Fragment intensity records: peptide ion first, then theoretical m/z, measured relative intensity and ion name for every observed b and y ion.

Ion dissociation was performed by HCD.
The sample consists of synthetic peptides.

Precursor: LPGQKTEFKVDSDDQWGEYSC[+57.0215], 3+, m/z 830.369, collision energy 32
[
(179.048; 100) (y1)
(211.144; 6) (b2)
(266.081; 82) (y2)
(396.224; 6) (b4)
(429.144; 15) (y3)
(524.319; 5) (b5)
(564.824; 2) (b10^2)
(615.208; 2) (y5)
(622.338; 4) (b11^2)
(723.367; 3) (b13^2)
(754.409; 4) (b7)
(780.881; 7) (b14^2)
(801.287; 2) (y6)
(844.910; 14) (b15^2)
(901.478; 6) (b8)
(937.950; 9) (b16^2)
(966.460; 11) (b17^2)
(1030.982; 21) (b18^2)
(1128.641; 2) (b10)
(1156.029; 2) (b20^2)
(1243.668; 4) (b11)
]

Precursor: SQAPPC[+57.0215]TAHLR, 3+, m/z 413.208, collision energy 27
[
(175.119; 4) (y1)
(216.098; 35) (b2)
(287.135; 6) (b3)
(288.203; 2) (y2)
(379.192; 3) (y6^2)
(425.262; 4) (y3)
(427.719; 33) (y7^2)
(476.245; 100) (y8^2)
(496.299; 4) (y4)
(511.764; 10) (y9^2)
(597.347; 7) (y5)
(757.377; 8) (y6)
(854.430; 42) (y7)
]

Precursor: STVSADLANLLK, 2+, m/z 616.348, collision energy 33
[
(147.113; 9) (y1)
(189.087; 42) (b2)
(260.197; 9) (y2)
(288.155; 7) (b3)
(373.281; 10) (y3)
(375.187; 6) (b4)
(487.324; 17) (y4)
(558.361; 23) (y5)
(561.251; 1) (b6)
(671.445; 22) (y6)
(786.472; 34) (y7)
(857.509; 36) (y8)
(944.541; 100) (y9)
(1043.609; 25) (y10)
]

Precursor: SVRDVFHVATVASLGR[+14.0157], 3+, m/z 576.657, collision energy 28
[
(172.108; 1) (b3^2)
(189.135; 4) (y1)
(246.156; 1) (y2)
(359.240; 1) (y3)
(421.219; 100) (b7^2)
(446.272; 14) (y4)
(458.236; 3) (b4)
(470.754; 46) (b8^2)
(506.272; 30) (b9^2)
(512.799; 3) (y10^2)
(517.309; 33) (y5)
(556.796; 13) (b10^2)
(557.304; 11) (b5)
(606.330; 4) (b11^2)
(616.378; 20) (y6)
(635.867; 1) (y12^2)
(641.849; 5) (b12^2)
(704.373; 39) (b6)
(717.425; 45) (y7)
(771.431; 3) (y14^2)
(788.462; 72) (y8)
(841.432; 20) (b7)
(887.531; 17) (y9)
(940.500; 1) (b8)
]

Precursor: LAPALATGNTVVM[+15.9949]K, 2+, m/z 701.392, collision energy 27
[
(147.113; 2) (y1)
(185.128; 3) (b2)
(282.181; 14) (b3)
(294.148; 6) (y2)
(353.218; 13) (b4)
(393.217; 5) (y3)
(466.302; 7) (b5)
(492.285; 1) (y4)
(525.287; 2) (y10^2)
(537.340; 4) (b6)
(593.333; 1) (y5)
(609.332; 100) (y12^2)
(638.387; 1) (b7)
(644.850; 4) (y13^2)
(707.376; 2) (y6)
(764.397; 12) (y7)
(865.445; 19) (y8)
(936.482; 23) (y9)
(1049.566; 11) (y10)
(1120.603; 4) (y11)
(1217.656; 4) (y12)
]

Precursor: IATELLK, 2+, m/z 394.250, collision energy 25
[
(147.113; 4) (y1)
(185.128; 24) (b2)
(260.197; 6) (y2)
(373.281; 6) (y3)
(415.219; 6) (b4)
(502.324; 5) (y4)
(528.303; 3) (b5)
(603.371; 81) (y5)
(674.408; 100) (y6)
]

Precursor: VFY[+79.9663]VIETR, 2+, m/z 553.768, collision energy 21
[
(175.119; 3) (y1)
(247.144; 40) (b2)
(276.167; 21) (y2)
(405.209; 24) (y3)
(490.174; 28) (b3)
(504.234; 73) (y7^2)
(518.293; 21) (y4)
(589.242; 21) (b4)
(617.362; 24) (y5)
(702.326; 11) (b5)
(831.369; 8) (b6)
(860.391; 100) (y6)
(932.417; 1) (b7)
(1007.460; 14) (y7)
]

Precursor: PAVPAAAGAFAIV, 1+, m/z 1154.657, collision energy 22
[
(268.166; 2) (b3)
(436.255; 3) (b5)
(507.293; 10) (b6)
(578.330; 20) (b7)
(635.351; 6) (b8)
(648.372; 3) (y7)
(706.388; 29) (b9)
(719.409; 3) (y8)
(853.457; 38) (b10)
(887.499; 42) (y10)
(924.494; 64) (b11)
(986.567; 6) (y11)
(1037.578; 100) (b12)
]

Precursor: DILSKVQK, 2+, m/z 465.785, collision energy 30
[
(147.113; 100) (y1)
(229.118; 16) (b2)
(275.171; 69) (y2)
(342.202; 17) (b3)
(374.240; 36) (y3)
(429.234; 17) (b4)
(557.329; 44) (b5)
(656.398; 59) (b6)
(784.456; 33) (b7)
]

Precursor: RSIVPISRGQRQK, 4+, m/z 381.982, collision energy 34
[
(147.113; 1) (y1)
(244.140; 14) (b2)
(357.224; 91) (b3)
(430.246; 16) (y7^2)
(456.293; 15) (b4)
(486.789; 25) (y8^2)
(535.315; 100) (y9^2)
(616.353; 3) (y5)
]

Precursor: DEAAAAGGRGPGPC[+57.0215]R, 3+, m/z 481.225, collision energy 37
[
(175.119; 20) (y1)
(245.077; 86) (b2)
(293.642; 2) (y5^2)
(316.114; 33) (b3)
(387.151; 5) (b4)
(428.714; 4) (y8^2)
(432.202; 4) (y3)
(457.225; 34) (y9^2)
(489.224; 5) (y4)
(492.743; 60) (y10^2)
(528.262; 87) (y11^2)
(563.780; 83) (y12^2)
(586.277; 17) (y5)
(599.299; 100) (y13^2)
(643.298; 31) (y6)
]

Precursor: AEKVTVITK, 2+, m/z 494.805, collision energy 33
[
(147.113; 70) (y1)
(201.087; 27) (b2)
(248.160; 78) (y2)
(329.182; 11) (b3)
(361.245; 34) (y3)
(371.229; 4) (b7^2)
(394.766; 52) (y7^2)
(459.287; 11) (y8^2)
(460.313; 15) (y4)
(529.298; 10) (b5)
(561.361; 85) (y5)
(628.366; 25) (b6)
(660.429; 100) (y6)
(741.451; 9) (b7)
(788.524; 53) (y7)
(917.567; 4) (y8)
]

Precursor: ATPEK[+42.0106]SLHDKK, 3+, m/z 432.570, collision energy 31
[
(147.113; 21) (y1)
(173.092; 40) (b2)
(264.150; 4) (y4^2)
(275.208; 41) (y2)
(390.235; 11) (y3)
(399.187; 1) (b4)
(449.261; 15) (y7^2)
(513.783; 18) (y8^2)
(527.294; 14) (y4)
(562.309; 100) (y9^2)
(612.833; 2) (y10^2)
(640.378; 5) (y5)
(727.410; 17) (y6)
(897.515; 23) (y7)
(1026.558; 13) (y8)
]